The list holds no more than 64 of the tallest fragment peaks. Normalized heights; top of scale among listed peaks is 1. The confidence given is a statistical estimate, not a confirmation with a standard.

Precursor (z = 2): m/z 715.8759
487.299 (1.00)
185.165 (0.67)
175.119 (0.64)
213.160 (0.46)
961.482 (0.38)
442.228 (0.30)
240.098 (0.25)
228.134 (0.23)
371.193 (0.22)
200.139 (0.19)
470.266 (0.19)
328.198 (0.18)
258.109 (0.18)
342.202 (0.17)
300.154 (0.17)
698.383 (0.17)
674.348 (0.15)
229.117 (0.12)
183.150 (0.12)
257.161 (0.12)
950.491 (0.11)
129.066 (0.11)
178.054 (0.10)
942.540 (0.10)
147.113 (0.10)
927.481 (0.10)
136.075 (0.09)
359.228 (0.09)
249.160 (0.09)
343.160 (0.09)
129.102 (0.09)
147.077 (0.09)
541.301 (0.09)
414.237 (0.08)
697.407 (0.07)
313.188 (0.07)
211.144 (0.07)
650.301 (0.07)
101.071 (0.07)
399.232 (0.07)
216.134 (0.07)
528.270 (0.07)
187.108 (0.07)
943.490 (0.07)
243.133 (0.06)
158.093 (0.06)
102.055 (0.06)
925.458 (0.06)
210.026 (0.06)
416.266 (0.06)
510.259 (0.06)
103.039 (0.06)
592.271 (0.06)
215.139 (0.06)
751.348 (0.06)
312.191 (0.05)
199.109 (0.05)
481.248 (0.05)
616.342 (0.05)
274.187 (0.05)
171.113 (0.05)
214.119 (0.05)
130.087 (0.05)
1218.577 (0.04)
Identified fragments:
175.119,y1
313.188,b3
442.228,b4
943.490,b9
158.093,y1-17
470.266,y4-18
925.458,b9-18
101.071,a1
414.237,a4
102.055,imm(E)
Putative peptide: QLAEATSLEEIAR
Posterior probability: 55%
Next best: something unlisted, probability 45%
Observed mass: 1429.737 Da

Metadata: Species in the dataset: Chlamydomonas reinhardtii and Saccharomyces cerevisiae. Protein digestion was performed with trypsin. For these measurements the instrument was Q Exactive HF. The software merged each recognised isotope cluster into one peak at charge 1.